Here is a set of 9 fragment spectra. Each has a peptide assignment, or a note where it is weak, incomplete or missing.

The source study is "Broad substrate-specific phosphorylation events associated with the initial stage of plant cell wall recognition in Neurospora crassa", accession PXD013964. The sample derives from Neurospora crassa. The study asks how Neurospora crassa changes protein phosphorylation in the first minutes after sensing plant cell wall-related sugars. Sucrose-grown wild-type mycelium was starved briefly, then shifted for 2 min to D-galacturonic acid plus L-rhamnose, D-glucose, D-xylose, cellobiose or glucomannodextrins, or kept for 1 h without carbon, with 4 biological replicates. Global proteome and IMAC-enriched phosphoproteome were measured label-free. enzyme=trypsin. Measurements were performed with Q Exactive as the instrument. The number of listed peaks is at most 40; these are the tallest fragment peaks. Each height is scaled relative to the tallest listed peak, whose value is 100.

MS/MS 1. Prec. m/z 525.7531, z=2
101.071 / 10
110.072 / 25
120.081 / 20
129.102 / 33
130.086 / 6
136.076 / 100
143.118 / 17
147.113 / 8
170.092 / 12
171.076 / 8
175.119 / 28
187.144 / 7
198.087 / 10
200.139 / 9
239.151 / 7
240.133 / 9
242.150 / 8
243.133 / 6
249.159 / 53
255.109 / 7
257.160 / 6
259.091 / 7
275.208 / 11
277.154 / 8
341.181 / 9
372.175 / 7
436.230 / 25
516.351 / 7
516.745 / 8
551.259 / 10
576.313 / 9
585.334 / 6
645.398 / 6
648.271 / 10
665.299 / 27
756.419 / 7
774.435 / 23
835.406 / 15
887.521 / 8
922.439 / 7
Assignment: QSGINDFNR
Est. probability: 99%
Mods: none
Calculated monoisotopic mass: 1049.4890 Da
Mass error: +2.5 ppm
Cleavages seen: 6 of 8
Protein match: very-long-chain enoyl-CoA reductase (NCU03362, Q1K503)
Protein's organism: Neurospora crassa
Residues whose order the peaks leave open: G3-I4, F7-N8
Peaks accounted for:
- 175.12: y1
- 436.23: y3
- 551.26: y4
- 665.30: y5
- 835.41: y7
- 922.44: y8
- 648.27: y5-NH3
- 198.09: b2-H2O
- 255.11: b3-H2O
- 101.07: a1
- 516.75: prec-H2O^2
- 120.08: immonium F

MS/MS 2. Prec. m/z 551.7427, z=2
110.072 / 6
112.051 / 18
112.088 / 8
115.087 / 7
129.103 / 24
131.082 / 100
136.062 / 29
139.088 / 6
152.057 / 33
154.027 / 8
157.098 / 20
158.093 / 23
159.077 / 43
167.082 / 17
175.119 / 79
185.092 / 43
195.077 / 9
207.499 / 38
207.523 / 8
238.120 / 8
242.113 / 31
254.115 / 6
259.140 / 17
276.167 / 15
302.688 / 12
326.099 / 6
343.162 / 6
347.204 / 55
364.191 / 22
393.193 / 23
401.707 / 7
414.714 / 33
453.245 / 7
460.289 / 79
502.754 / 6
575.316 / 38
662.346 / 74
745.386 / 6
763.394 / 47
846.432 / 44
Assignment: SAT(ph)TSDIATR
Est. probability: 98%
Mods: phosphorylation on T3
Calculated monoisotopic mass: 1101.4703 Da
Mass error: +0.5 ppm
Cleavages seen: 8 of 9
Protein match: RING-type E3 ubiquitin transferase (NCU06269, Q7SB71)
Protein's organism: Neurospora crassa
Residues whose order the peaks leave open: S1-A2
Peaks accounted for:
- 175.12: y1
- 276.17: y2
- 347.20: y3
- 460.29: y4
- 575.32: y5
- 662.35: y6
- 763.39: y7
- 159.08: b2
- 158.09: y1-NH3
- 259.14: y2-NH3
- 745.39: y7-H2O
- 846.43: y8-H3PO4
- 242.11: b3-H3PO4
- 343.16: b4-H3PO4
- 131.08: a2
- 502.75: prec-H3PO4^2
- 112.09: immonium R-NH3

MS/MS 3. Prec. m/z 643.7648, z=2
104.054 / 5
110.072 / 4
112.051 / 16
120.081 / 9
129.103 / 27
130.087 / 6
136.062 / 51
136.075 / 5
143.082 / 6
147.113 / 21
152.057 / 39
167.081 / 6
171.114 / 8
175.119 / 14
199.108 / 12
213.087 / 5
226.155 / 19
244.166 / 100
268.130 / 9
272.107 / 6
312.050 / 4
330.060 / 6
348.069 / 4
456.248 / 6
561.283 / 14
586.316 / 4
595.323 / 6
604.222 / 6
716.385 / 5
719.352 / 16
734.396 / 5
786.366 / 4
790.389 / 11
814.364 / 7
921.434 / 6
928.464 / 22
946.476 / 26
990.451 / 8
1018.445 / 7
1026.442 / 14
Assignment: TPS(ph)MAGTPASMR
Est. probability: 90%
Not ruled out: T(ph)PSMAGTPASMR (5%)
Mods: phosphorylation on S3
Calculated monoisotopic mass: 1285.5196 Da
Mass error: -3.5 ppm
Cleavages seen: 6 of 11
Protein match: NPCC-domain-containing protein (NCU06674, Q1K6Y6)
Protein's organism: Neurospora crassa
Residues whose order the peaks leave open: T1-P2, G6-T7, P8-M11
Peaks accounted for, assuming the first:
- 175.12: y1
- 561.28: y5
- 719.35: y7
- 790.39: y8
- 921.43: y9
- 199.11: b2
- 990.45: y10-H3PO4
- 268.13: b3-H3PO4
- 171.11: a2
- 104.05: immonium M

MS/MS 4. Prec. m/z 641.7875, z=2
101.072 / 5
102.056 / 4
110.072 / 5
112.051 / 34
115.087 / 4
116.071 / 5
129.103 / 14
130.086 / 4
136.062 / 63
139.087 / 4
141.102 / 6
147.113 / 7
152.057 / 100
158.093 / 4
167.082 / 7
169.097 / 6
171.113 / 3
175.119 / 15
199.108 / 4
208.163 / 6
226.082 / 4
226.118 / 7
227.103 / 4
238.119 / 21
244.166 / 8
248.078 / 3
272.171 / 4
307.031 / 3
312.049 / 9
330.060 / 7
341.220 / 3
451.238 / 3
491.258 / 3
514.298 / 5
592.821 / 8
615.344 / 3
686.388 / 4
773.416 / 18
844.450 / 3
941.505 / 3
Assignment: SSS(ph)PASATPIER
Est. probability: 45%
Not ruled out: S(ph)SSPASATPIER (25%); SS(ph)SPASATPIER (20%)
Protein match: Glycoprotease family protein (NCU09307, Q7SD86)
Protein's organism: Neurospora crassa
Peaks accounted for, assuming the first:
- 175.12: y1
- 514.30: y4
- 615.34: y5
- 686.39: y6
- 773.42: y7
- 844.45: y8
- 941.51: y9
- 158.09: y1-NH3
- 102.06: immonium E

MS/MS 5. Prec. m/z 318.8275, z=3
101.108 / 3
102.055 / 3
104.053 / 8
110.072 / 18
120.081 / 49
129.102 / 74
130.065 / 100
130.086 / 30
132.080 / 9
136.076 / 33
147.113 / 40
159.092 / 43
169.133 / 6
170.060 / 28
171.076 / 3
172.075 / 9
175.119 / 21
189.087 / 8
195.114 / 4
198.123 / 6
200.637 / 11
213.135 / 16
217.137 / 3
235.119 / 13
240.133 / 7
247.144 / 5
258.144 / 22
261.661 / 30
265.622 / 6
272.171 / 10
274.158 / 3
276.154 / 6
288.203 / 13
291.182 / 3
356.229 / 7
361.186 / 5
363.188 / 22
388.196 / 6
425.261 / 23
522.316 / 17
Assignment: KYNWSEK
Est. probability: 95%
Mods: none
Calculated monoisotopic mass: 953.4607 Da
Mass error: -0.0 ppm
Cleavages seen: 3 of 6
Protein match: Ribosomal protein L37 (NCU01966, V5IQ48)
Protein's organism: Neurospora crassa
Residues whose order the peaks leave open: K1-W4
Peaks accounted for:
- 147.11: y1
- 276.15: y2
- 363.19: y3
- 129.10: y1-H2O
- 130.09: y1-NH3
- 258.14: y2-H2O
- 274.16: b2-H2O
- 388.20: b3-H2O
- 101.11: a1
- 102.06: immonium E
- 136.08: immonium Y
- 159.09: immonium W

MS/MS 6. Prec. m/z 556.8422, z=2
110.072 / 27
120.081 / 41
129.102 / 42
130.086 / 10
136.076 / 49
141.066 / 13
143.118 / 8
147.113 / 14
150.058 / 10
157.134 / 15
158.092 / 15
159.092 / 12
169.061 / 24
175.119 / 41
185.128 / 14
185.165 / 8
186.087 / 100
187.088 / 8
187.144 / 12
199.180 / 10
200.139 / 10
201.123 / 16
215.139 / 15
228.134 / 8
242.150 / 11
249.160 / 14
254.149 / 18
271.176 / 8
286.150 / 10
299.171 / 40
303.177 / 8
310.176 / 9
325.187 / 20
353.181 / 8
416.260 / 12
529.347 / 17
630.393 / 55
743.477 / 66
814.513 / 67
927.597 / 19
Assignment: ANLALTLLQR
Est. probability: 99%
Mods: none
Calculated monoisotopic mass: 1111.6713 Da
Mass error: -1.3 ppm
Cleavages seen: 8 of 9
Protein match: Nucleoporin NUP188 (NCU00199, Q7RXM6)
Protein's organism: Neurospora crassa
Residues whose order the peaks leave open: A1-N2
Peaks accounted for:
- 175.12: y1
- 303.18: y2
- 416.26: y3
- 529.35: y4
- 630.39: y5
- 743.48: y6
- 814.51: y7
- 927.60: y8
- 186.09: b2
- 299.17: b3
- 286.15: y2-NH3
- 169.06: b2-NH3
- 353.18: b4-NH3
- 158.09: a2
- 271.18: a3
- 157.13: LA-CO internal
- 185.13: LA internal
- 187.14: LT-CO internal
- 200.14: NL-CO internal
- 215.14: LT internal
- 228.13: NL internal
- 242.15: LQ internal
- 187.09: b2 iso1

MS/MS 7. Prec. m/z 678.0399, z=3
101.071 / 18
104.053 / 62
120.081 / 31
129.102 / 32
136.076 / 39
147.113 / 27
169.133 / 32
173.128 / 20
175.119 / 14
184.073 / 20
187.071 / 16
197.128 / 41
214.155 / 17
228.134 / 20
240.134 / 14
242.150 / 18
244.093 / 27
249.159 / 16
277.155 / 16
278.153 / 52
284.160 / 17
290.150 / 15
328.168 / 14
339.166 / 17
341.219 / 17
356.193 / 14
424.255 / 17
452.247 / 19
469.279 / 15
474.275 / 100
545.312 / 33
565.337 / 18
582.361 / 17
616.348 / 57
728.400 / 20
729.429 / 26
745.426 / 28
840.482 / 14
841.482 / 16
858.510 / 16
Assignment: QLNILYIMADQLAAPVMK
Est. probability: 99%
Mods: none
Calculated monoisotopic mass: 2031.0897 Da
Mass error: +4.0 ppm
Cleavages seen: 12 of 17
Protein match: Choline sulfatase (NCU08364, Q7SGQ1)
Protein's organism: Neurospora crassa
Residues whose order the peaks leave open: Q1-L2, M8-Q11, P15-V16
Peaks accounted for:
- 147.11: y1
- 278.15: y2
- 474.28: y4
- 545.31: y5
- 616.35: y6
- 729.43: y7
- 242.15: b2
- 356.19: b3
- 469.28: b4
- 582.36: b5
- 745.43: b6
- 858.51: b7
- 129.10: y1-H2O
- 339.17: b3-NH3
- 452.25: b4-NH3
- 565.34: b5-NH3
- 728.40: b6-NH3
- 841.48: b7-NH3
- 101.07: a1
- 214.16: a2
- 169.13: PV-CO internal
- 187.07: AD internal
- 197.13: PV internal
- 228.13: LN internal
- 240.13: AAP internal
- 244.09: DQ internal
- 249.16: LY-CO internal
- 277.16: LY internal
- 328.17: PVM internal
- 341.22: LNI internal
- 104.05: immonium M
- 136.08: immonium Y

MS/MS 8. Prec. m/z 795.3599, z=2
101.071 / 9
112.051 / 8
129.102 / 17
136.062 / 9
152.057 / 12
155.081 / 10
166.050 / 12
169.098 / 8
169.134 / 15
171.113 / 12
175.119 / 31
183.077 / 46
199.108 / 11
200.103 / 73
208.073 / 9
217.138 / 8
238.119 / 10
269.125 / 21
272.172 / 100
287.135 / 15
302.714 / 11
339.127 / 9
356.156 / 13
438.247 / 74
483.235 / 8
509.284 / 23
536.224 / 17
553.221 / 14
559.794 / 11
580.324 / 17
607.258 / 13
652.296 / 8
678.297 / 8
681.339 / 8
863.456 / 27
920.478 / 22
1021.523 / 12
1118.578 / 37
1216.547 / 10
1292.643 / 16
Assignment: AQSSPTGPWAAPS(ph)PR
Est. probability: 99%
Mods: phosphorylation on S13
Calculated monoisotopic mass: 1588.7035 Da
Mass error: +1.1 ppm
Cleavages seen: 8 of 14
Protein match: Leucine Rich Repeat domain-containing protein (NCU00046, U9WGL9)
Protein's organism: Neurospora crassa
Residues whose order the peaks leave open: A1-Q2, P5-W9, P12-S13
Peaks accounted for:
- 175.12: y1
- 272.17: y2
- 536.22: y4
- 607.26: y5
- 678.30: y6
- 1216.55: y11
- 652.30: y12^2
- 200.10: b2
- 287.14: b3
- 438.25: y4-H3PO4
- 509.28: y5-H3PO4
- 580.32: y6-H3PO4
- 863.46: y8-H3PO4
- 920.48: y9-H3PO4
- 1021.52: y10-H3PO4
- 1118.58: y11-H3PO4
- 559.79: y11-H3PO4^2
- 1292.64: y13-H3PO4
- 183.08: b2-NH3
- 269.13: b3-H2O
- 356.16: b4-H2O
- 155.08: GP internal
- 169.10: AP internal
- 171.11: PT-CO internal
- 199.11: PT internal
- 101.07: immonium Q

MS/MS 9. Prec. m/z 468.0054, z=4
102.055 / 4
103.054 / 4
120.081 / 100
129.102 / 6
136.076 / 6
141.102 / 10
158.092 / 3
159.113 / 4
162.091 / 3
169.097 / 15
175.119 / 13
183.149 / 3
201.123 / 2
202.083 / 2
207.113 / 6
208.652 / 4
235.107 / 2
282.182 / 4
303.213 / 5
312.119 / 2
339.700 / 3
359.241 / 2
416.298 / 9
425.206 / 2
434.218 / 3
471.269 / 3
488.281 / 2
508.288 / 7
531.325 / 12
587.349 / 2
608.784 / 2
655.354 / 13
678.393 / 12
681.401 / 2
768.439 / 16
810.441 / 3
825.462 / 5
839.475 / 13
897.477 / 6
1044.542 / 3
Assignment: FSNLRPLSEFFDIKR
Est. probability: 99%
Mods: none
Calculated monoisotopic mass: 1867.9945 Da
Mass error: -1.1 ppm
Cleavages seen: 7 of 14
Protein match: PRA1 family protein (NCU11237, A7UW49)
Protein's organism: Neurospora crassa
Residues whose order the peaks leave open: F1-S2, N3-E9
Peaks accounted for:
- 175.12: y1
- 303.21: y2
- 416.30: y3
- 208.65: y3^2
- 531.33: y4
- 678.39: y5
- 339.70: y5^2
- 825.46: y6
- 235.11: b2
- 1044.54: b9
- 158.09: y1-NH3
- 207.11: a2
- 201.12: LS internal
- 202.08: SN internal
- 471.27: SNLR internal
- 102.06: immonium E
- 120.08: immonium F